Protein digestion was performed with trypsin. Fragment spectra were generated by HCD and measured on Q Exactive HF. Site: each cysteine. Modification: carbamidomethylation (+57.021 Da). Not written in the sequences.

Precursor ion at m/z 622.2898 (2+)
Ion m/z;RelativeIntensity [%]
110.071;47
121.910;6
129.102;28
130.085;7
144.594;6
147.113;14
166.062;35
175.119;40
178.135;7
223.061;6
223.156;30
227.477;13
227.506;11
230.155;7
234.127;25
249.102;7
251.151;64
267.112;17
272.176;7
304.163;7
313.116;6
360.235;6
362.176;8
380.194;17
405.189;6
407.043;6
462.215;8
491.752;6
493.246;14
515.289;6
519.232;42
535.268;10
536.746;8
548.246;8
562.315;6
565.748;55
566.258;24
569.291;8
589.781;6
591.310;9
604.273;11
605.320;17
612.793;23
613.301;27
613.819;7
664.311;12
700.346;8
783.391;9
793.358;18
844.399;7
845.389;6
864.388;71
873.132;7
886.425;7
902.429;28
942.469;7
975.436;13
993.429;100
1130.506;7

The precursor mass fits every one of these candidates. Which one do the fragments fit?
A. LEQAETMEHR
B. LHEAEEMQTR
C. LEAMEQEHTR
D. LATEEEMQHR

Candidate B. Totals of matched b and y ions: 3 for A, 10 for B, 3 for C and 3 for D.

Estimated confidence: confident
Annotated peaks: 175.119 = y1; 535.268 = y4; 664.311 = y5; 793.358 = y6; 864.388 = y7; 993.429 = y8; 1130.506 = y9; 565.748 = y9^2; 251.151 = b2; 380.194 = b3; 975.436 = y8-H2O; 362.176 = b3-H2O; 223.156 = a2; 267.112 = internal HE; 110.071 = immonium H